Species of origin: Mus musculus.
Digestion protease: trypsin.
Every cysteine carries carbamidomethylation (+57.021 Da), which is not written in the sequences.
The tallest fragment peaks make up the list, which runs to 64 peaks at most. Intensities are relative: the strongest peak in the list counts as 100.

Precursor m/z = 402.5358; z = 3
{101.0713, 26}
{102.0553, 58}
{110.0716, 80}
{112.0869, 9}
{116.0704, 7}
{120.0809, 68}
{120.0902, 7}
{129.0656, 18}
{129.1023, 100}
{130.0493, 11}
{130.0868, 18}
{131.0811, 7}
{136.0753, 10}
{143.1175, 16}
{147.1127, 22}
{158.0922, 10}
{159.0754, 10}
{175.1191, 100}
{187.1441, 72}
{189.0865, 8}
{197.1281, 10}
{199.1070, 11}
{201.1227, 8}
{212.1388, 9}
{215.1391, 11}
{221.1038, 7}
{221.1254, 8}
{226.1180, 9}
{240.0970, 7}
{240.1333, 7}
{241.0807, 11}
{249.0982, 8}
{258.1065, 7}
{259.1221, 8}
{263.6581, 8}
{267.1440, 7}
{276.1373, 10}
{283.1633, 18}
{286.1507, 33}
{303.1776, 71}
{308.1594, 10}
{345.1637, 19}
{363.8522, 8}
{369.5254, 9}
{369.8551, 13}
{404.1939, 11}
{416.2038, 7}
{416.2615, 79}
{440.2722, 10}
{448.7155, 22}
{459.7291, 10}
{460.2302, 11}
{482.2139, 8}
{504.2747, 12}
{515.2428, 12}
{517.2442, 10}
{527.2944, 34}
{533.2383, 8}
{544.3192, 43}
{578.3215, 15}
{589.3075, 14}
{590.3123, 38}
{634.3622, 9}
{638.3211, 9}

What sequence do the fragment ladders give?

Converting the precursor at m/z 402.5358 (3+) to neutral mass gives 1204.586 Da.

From a start of water plus a proton (19.018), the y ions read from the C-terminal end:
y1 175.1191: +156.1013 = R
y2 303.1776: +128.0585 = Q
y3 416.2615: +113.0839 = L/I
y4 544.3192: +128.0577 = Q
Step from the last y ion to MH+: 661.27 = a gap that this step does not resolve

The b ions, taken from the N-terminus, build up from a proton (1.007):
b2 276.1373: +275.1300 = maybe F + Q, or K + M(+15.99); order not shown
b3 404.1939: +128.0566 = Q
b4 533.2383: +129.0444 = E

Given the precursor mass, the b ion at 533.2383 and the y ion at 544.3192 break bonds that are 129.04 apart: E

So far the sequence reads <275.1300>QEEQLQR, with masses in place of the unread parts. Leu and Ile weigh the same, so both are written L.

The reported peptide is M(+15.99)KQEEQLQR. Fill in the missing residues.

Gap 275.1300 -> M(+15.99)K (275.130)
Calculated mass 1204.587 Da; observed 1204.586 Da.

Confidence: 0.99
Peak annotations: 175.1191 is y1, 416.2615 is y3, 303.1776 is y2, 102.0553 is immonium E, 544.3192 is y4, 527.2944 is y4-NH3, 286.1507 is y2-NH3, 101.0713 is immonium Q, 515.2428 is int(KQEE), 404.1939 is b3, 158.0922 is y1-NH3, 276.1373 is b2, 112.0869 is immonium R-NH3, 212.1388 is b2-CH4SO, 533.2383 is b4